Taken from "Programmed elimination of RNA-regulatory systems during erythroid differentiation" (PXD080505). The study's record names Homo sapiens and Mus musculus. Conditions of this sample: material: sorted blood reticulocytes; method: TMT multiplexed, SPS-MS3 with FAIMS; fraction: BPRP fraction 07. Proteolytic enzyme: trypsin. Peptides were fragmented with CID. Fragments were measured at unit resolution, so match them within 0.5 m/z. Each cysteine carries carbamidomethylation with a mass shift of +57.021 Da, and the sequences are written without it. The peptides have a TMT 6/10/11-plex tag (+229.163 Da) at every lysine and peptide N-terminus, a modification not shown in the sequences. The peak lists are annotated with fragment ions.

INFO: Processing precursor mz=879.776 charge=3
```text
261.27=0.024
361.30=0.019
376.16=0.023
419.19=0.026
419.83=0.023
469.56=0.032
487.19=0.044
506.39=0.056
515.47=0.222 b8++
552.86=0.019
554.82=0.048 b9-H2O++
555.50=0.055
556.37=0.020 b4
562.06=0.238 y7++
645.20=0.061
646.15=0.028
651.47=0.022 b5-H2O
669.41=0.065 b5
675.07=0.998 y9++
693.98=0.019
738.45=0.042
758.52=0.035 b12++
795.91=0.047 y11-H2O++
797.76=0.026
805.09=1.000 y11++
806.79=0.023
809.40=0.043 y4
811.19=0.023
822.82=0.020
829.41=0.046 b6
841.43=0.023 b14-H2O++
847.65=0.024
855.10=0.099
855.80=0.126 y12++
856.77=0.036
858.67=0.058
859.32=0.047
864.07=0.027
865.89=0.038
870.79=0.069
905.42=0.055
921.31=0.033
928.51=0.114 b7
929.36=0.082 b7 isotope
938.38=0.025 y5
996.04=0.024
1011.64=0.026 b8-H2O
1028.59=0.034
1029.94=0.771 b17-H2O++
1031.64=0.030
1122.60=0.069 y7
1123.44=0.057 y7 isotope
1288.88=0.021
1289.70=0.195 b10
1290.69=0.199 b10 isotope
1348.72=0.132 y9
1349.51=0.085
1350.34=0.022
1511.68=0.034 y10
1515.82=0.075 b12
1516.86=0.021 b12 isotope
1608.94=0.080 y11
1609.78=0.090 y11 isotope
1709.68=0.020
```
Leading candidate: APASLCVTPYPEPSECSWK - very strong, 99%
Elemental formula: C112[13C]8H183N25[15N]2O35S2
Theoretical neutral mass: 2636.3020 Da
Share of listed intensity explained: 79%
Bonds covered: 10 of 18
Source protein: Valine--tRNA ligase (Vars1, Q9Z1Q9)
Residues the ladder does not order: A1-S4, P11-E12, P13-S14, C16-K19